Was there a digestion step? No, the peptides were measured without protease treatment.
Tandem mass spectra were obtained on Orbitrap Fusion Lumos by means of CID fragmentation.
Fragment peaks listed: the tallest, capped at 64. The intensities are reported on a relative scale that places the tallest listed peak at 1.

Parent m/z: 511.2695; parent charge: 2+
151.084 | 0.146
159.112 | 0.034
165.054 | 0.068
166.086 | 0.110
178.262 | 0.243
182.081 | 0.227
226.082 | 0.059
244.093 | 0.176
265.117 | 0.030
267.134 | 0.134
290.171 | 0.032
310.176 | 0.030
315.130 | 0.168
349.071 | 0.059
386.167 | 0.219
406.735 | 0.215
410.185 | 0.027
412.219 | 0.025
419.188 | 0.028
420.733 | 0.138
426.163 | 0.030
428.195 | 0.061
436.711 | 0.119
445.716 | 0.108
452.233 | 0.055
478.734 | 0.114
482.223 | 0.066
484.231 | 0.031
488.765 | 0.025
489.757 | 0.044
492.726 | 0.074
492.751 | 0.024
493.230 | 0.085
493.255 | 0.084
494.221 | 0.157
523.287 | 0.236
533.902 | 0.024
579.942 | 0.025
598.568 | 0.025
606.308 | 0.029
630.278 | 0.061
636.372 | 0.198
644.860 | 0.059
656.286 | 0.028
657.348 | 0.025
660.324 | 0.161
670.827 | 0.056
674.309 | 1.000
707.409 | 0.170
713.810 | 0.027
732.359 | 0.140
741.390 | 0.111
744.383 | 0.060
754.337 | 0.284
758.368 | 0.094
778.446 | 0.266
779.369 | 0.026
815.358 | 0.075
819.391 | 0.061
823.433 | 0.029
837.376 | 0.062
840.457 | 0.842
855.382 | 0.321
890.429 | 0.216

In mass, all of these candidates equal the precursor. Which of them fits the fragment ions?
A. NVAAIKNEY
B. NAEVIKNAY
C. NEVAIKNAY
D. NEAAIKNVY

D = NEAAIKNVY. b and y ion matches: 3 for A, 5 for B, 5 for C and 11 for D.

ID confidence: 99%
Peak annotations: 182.08 = y1, 226.08 = b2-H2O, 244.09 = b2, 310.18 = y5-NH3++, 315.13 = b3, 386.17 = b4, 412.22 = b8-NH3++, 420.73 = b8++, 482.22 = b5-NH3, 523.29 = y4, 636.37 = y5, 707.41 = y6, 741.39 = b7, 778.45 = y7, 823.43 = b8-NH3, 840.46 = b8